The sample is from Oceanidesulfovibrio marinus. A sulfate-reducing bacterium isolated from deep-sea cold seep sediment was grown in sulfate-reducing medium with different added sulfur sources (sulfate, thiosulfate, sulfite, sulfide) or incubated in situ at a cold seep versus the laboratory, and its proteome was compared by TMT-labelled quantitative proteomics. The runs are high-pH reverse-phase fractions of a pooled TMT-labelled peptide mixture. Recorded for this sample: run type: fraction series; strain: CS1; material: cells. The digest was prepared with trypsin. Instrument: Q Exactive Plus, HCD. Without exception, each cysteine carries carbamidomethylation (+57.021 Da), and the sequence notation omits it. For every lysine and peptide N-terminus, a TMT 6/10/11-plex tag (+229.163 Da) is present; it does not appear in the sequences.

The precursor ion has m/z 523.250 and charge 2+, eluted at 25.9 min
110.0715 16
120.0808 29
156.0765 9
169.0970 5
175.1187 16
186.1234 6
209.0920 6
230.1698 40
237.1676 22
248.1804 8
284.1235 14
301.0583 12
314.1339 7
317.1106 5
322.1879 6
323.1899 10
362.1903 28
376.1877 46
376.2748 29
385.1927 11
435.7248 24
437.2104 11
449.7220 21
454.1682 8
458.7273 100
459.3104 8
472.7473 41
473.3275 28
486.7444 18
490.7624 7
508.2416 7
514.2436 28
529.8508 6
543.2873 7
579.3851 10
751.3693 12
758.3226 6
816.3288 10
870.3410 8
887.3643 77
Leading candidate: unknown
Measured neutral mass: 1044.485 Da